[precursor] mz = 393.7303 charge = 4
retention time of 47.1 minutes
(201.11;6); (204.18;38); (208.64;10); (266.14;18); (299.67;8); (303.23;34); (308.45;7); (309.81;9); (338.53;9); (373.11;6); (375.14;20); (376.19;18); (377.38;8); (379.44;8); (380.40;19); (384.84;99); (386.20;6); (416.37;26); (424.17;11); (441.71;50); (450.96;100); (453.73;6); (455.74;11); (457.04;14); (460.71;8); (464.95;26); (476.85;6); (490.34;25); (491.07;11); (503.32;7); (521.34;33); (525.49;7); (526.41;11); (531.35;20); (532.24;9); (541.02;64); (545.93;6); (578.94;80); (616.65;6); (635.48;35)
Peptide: KGESTLKPSIDLVGK (prob. 99%)
Formula: C69H122N18O23
Calculated monoisotopic mass: 1570.8930 Da
Mass error: -0.6 ppm
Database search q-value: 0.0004
Precursor neutral mass: 1570.892 Da
Order taken from the database: K1-T5, L6-S9, G14-K15
Marked peaks:
ion	m/z
b11²⁺	578.94
y2	204.18
b12²⁺	635.48
y3	303.23
b10²⁺	521.34
b9²⁺	464.95
y4	416.37
y5	531.35
b12³⁺	424.17
b9-H2O²⁺	455.74
y4²⁺	208.64
y5 iso1	532.24
b5	503.32

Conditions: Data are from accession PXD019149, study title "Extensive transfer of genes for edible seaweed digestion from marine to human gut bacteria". The analysed material came from Bacteroides thetaiotaomicron. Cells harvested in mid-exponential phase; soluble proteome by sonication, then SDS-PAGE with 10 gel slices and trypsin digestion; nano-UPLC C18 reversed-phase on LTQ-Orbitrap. The sample: strain: 3731. The digest was prepared with trypsin. The mass spectrometer used was LTQ Orbitrap Classic, with CID as the fragmentation method. The fragment scans are low resolution (about ±0.5 m/z).